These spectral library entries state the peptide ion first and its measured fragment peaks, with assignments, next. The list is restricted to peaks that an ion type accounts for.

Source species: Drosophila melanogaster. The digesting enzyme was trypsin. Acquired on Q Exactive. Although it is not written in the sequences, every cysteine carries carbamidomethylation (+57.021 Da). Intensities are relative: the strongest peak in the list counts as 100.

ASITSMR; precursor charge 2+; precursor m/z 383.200
60.045 | 8% = imm(S)
74.061 | 3% = imm(T)
86.097 | 100% = imm(L/I)
104.053 | 11% = imm(M)
112.087 | 3% = imm(R-NH3)
131.082 | 13% = a2
158.093 | 4% = y1-NH3
159.076 | 10% = b2
173.128 | 15% = internal SI-CO
175.119 | 25% = y1
187.144 | 6% = internal IT-CO
197.128 | 10% = internal IT-H2O
201.124 | 4% = internal SI
215.139 | 6% = internal IT
254.149 | 4% = b3-H2O
289.133 | 3% = y2-NH3
374.686 | 4% = precursor-NH3^2
393.190 | 13% = y3
494.240 | 43% = y4
607.323 | 13% = y5
694.356 | 3% = y6
Est. probability: 98%

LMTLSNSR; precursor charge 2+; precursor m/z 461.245
74.061 | 6% = imm(T)
86.097 | 55% = imm(L/I)
87.056 | 1% = imm(N)
104.053 | 12% = imm(M)
112.087 | 2% = imm(R-NH3)
158.092 | 1% = y1-NH3
175.119 | 5% = y1
187.144 | 12% = internal TL-CO
197.129 | 4% = internal TL-H2O
201.123 | 1% = internal LS
202.083 | 1% = internal SN
205.100 | 2% = internal MT-CO
215.085 | 1% = internal MT-H2O
215.139 | 4% = internal TL
217.137 | 69% = a2
233.095 | 4% = internal MT
245.132 | 21% = b2
262.151 | 2% = y2
288.659 | 1% = y5^2
328.169 | 6% = b3-H2O
330.177 | 6% = y6-H2O^2
346.180 | 5% = b3
359.167 | 2% = y3-NH3
376.194 | 5% = y3
395.697 | 9% = y7-H2O^2
446.200 | 3% = y4-NH3
452.239 | 3% = precursor-H2O^2
463.225 | 35% = y4
558.298 | 1% = y5-H2O
576.310 | 24% = y5
659.348 | 4% = y6-H2O
660.333 | 3% = b6
677.357 | 100% = y6
790.388 | 9% = y7-H2O
808.398 | 15% = y7
Est. probability: 99%

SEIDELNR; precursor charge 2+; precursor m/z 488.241
84.045 | 4% = imm(E-H2O)
86.097 | 100% = imm(L/I)
87.056 | 2% = imm(N)
102.055 | 6% = imm(E)
175.118 | 11% = y1
189.087 | 44% = a2
201.123 | 6% = internal ID-CO
217.081 | 47% = b2
229.118 | 4% = internal ID
272.135 | 3% = y2-NH3
289.162 | 4% = y2
330.168 | 3% = b3
371.195 | 2% = y6-H2O^2
380.200 | 3% = y6^2
402.244 | 8% = y3
531.286 | 22% = y4
646.314 | 51% = y5
759.398 | 43% = y6
Est. probability: 99%